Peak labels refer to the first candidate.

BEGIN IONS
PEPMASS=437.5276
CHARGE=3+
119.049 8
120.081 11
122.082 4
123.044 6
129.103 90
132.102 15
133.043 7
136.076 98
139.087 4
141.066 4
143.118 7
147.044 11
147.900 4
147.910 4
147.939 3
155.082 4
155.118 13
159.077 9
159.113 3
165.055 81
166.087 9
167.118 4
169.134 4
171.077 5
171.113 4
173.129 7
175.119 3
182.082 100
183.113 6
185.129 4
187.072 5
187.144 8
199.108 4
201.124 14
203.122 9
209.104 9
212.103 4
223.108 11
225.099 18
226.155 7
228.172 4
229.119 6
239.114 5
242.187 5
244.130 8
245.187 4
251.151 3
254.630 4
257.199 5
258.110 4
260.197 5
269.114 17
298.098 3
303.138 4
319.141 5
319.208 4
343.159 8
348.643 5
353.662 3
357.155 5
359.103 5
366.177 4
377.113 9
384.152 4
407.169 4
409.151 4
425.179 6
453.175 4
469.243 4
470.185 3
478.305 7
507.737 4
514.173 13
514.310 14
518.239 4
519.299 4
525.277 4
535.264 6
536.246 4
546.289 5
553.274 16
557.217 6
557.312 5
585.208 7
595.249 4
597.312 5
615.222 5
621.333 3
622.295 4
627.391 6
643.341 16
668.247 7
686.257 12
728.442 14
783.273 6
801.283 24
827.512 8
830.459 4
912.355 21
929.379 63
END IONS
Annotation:
| m/z | ion |
|---|---|
| 182.08 | y1 |
| 269.11 | y2 |
| 244.13 | b2 |
| 553.27 | b5 |
| 357.16 | b6²⁺ |
| 929.38 | b8 |
| 535.26 | b5-H2O |
| 536.25 | b5-NH3 |
| 348.64 | b6-NH3²⁺ |
| 912.36 | b8-NH3 |
| 525.28 | a5 |
| 359.10 | internal C[Carbamidomethyl]TD-H2O |
| 377.11 | internal C[Carbamidomethyl]TD |
| 425.18 | internal DATH |
| 470.19 | internal ATHC[Carbamidomethyl] |
| 514.17 | internal HC[Carbamidomethyl]TD |
| 133.04 | imm(C(cam)) |
| 136.08 | imm(Y) |
Best match: KDATHC[Carbamidomethyl]TDISY
Chance of being right: 99%
Modifications: carbamidomethylation on C6 | Monoisotopic mass: 1309.5609 Da | Error: +0.1 ppm | Intensity explained: 36% | Bond coverage: 6 of 10 | From protein: Carboxylesterase type B domain-containing protein (cest-25, Q9BL43) | Location: 445-455 | Precursor neutral mass: 1309.561 Da | Order not fixed by the main ion series: K1-D2, A3-H5, T7-D8

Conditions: organism=Caenorhabditis elegans. Sample details: strain: syp-4::ha(ie29); gfp::cosa-1(meIs8); genotype: HA-tagged SYP-4, GFP-tagged COSA-1; material: meiotic nuclei from germline; time: young adult (48 hours after L1); medium: peptone-enriched nematode growth medium with E. coli OP50; treatment: bait: anti-HA antibody (SYP-4::HA); extract: anti-HA immunoprecipitation, in-gel digestion. Cleavage enzyme: chymotrypsin.